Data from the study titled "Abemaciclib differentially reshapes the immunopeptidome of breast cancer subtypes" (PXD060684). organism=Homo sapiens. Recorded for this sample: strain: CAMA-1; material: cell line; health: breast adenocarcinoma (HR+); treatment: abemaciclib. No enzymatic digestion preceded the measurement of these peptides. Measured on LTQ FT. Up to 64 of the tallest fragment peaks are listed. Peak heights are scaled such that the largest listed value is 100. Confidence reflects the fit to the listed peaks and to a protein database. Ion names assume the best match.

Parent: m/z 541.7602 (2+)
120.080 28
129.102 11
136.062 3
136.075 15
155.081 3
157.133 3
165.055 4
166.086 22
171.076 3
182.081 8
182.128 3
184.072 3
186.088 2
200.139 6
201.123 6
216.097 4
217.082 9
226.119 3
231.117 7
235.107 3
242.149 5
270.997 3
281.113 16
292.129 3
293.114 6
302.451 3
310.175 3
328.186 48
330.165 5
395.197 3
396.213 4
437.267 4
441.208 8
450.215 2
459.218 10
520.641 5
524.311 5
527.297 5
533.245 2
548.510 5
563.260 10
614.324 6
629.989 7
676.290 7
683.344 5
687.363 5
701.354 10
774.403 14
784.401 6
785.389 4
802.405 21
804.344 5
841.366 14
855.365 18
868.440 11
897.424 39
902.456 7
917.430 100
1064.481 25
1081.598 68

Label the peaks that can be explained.
120.080: imm. F
166.086: y1
242.149: b2
281.113: y2
450.215: b8-H2O^2
459.218: b8^2
527.297: b4
533.245: parent-NH3^2
614.324: b5
683.344: b6-H2O
701.354: b6
774.403: a7
784.401: b7-H2O
802.405: b7
841.366: y7
917.430: b8

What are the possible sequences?
LQRESSTDF (99%)

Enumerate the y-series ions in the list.
y1, y2 and y7.

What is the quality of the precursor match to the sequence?
Theoretical m/z = 541.7593, thus error = +1.7 ppm.

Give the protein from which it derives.
Sulfate transporter (SLC26A2, P50443), residues 31 to 39.

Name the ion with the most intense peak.
Ion: b8. m/z: 917.430. Corresponds to the first 8 residues (LQRESSTD), charge 1+.